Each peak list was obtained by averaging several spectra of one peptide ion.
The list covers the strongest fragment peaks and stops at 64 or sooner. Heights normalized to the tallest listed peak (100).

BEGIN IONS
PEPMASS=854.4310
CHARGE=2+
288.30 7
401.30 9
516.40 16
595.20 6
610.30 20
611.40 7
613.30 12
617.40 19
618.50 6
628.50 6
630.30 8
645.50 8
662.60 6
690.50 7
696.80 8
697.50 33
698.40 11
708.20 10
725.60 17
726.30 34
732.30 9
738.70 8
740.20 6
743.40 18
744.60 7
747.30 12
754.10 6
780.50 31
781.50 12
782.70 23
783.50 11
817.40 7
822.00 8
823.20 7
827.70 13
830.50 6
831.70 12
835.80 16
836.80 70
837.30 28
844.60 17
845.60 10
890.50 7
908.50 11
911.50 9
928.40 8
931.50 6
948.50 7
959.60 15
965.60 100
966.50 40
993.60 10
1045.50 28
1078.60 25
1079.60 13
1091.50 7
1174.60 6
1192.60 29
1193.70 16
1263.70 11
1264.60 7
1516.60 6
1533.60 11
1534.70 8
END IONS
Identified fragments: 401.30 y3+ | 516.40 y4+ | 613.30 b6-NH3+ | 617.40 y5+ | 618.50 y5+ 13C | 630.30 b6+ | 696.80 y12++ | 726.30 b7-NH3+ | 743.40 b7+ | 744.60 b7+ 13C | 780.50 y6+ | 781.50 y6+ 13C | 890.50 y7-H2O+ | 908.50 y7+ | 911.50 b9-NH3+ | 928.40 b9+ | 948.50 y8-NH3+ | 965.60 y8+ | 966.50 y8+ 13C | 1078.60 y9+ | 1079.60 y9+ 13C | 1091.50 b10+ | 1192.60 b11+ or y10+ | 1263.70 y11+ | 1264.60 y11+ 13C
Best hit: VDTEANLGQYTDIIR
ID confidence: firm, 99%
Alternative assignments: none
PTMs: none
Chemical formula: C73H118N20O27
Calculated mass: 1706.8475 Da
Explained intensity: 47%
Bond coverage: 9 of 14
Protein match: Monocyte differentiation antigen CD14 (Cd14, Q63691)
Residues: 75-89
Species: Rattus norvegicus

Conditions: The analysed material came from Rattus norvegicus. Peptide fragmentation: CID. Fragment masses are of low resolution, good to about 0.5 m/z.